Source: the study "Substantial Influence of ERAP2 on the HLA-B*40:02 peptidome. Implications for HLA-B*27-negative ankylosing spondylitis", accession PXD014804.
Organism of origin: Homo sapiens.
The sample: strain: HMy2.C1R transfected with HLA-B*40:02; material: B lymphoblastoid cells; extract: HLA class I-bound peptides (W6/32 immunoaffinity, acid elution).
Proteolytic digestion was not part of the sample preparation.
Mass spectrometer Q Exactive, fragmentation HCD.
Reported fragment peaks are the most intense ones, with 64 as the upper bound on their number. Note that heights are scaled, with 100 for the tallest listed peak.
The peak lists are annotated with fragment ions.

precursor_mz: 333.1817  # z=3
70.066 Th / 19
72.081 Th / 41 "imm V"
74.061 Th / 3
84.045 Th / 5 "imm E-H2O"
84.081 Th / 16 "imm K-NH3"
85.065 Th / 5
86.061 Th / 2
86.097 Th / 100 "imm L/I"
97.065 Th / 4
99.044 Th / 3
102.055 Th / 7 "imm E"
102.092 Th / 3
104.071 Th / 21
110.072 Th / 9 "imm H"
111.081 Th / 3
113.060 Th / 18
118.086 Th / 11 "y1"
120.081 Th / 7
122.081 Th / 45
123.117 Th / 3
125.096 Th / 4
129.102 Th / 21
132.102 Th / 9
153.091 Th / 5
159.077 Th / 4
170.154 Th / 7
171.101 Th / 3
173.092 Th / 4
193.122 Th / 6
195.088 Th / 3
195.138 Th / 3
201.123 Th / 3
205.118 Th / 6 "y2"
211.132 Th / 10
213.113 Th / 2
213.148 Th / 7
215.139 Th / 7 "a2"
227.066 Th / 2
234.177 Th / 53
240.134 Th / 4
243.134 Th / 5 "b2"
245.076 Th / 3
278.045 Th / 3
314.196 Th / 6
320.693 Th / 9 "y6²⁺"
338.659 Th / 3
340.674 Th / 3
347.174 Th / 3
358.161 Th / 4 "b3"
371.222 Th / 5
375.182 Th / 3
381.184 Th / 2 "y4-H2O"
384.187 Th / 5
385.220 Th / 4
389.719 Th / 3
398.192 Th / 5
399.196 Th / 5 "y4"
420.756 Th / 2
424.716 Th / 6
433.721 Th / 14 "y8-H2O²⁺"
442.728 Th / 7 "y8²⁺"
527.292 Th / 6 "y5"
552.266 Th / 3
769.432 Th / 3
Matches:
1. LEDLKGHSV [0.99]
PTMs: none
Formula: C43H72N12O15
Precursor mass error: -0.7 ppm
Intensity explained: 42%
Bond coverage: 7 of 8
Protein: DNA replication licensing factor MCM2 (MCM2, P49736)
Location: 174-182
Species: Homo sapiens
Observed mass: 996.523 Da
Order taken from the database: G6-H7